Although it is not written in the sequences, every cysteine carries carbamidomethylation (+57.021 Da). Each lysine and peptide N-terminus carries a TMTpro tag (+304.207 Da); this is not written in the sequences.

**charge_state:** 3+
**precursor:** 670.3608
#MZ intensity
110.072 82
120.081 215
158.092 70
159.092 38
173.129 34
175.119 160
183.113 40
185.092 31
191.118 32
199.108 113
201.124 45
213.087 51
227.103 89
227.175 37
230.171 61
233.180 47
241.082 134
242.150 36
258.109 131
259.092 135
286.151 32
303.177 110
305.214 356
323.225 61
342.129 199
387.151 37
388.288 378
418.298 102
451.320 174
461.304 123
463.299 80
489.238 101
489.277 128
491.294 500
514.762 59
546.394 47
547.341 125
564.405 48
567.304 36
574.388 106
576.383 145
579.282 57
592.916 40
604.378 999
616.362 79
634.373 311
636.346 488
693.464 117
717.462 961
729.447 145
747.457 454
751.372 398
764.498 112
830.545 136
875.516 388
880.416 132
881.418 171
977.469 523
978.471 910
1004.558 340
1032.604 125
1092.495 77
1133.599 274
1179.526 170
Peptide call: WLLLSDPEDFSVGAR
Certainty: confident
PTMs: only the fixed ones | Calculated monoisotopic mass: 2008.0590 Da | Matched intensity: 55% | Bond coverage: 12 of 14 | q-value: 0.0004 | From protein: Dysferlin (DYSF, A0A9F2N8G5) | Protein positions: 314-328 | Taxon: Python bivittatus | Stretches of unproven order: S11-V12, G13-A14
Peak assignments: Imm-F (120.081) | y1-NH3 (158.092) | Imm-W (159.092) | LS-CO internal (173.129) | y1 (175.119) | LS-H2O internal (183.113) | DP-CO internal (185.092) | PE-CO internal (199.108) | LS internal (201.124) | DP internal (213.087) | PE internal (227.103) | LL internal (227.175) | y3-NH3 (286.151) | y3 (303.177) | tag ion (305.214) | DPE internal (342.129) | a1 (463.299) | y9^2+ (489.238) | y5 (489.277) | b1 (491.294) | a2 (576.383) | b2 (604.378) | y6 (636.346) | b3 (717.462) | y7 (751.372) | b4 (830.545) | y8 (880.416) | y9 (977.469) | b6 (1032.604) | y10 (1092.495) | y11 (1179.526)

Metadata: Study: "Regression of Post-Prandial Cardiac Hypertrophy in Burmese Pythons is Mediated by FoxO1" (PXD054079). The sample material stems from Python bivittatus. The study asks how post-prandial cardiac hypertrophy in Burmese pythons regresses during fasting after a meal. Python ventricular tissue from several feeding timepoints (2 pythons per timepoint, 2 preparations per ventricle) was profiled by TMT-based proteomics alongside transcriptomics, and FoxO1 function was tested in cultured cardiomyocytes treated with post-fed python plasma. Sample details: material: heart ventricle tissue; mixed: pooled feeding timepoints (TMT multiplex). The digest was prepared with trypsin. Data were collected on Q Exactive HF-X. Fragment peaks have been charge-reduced to 1+ wherever their charge could be determined.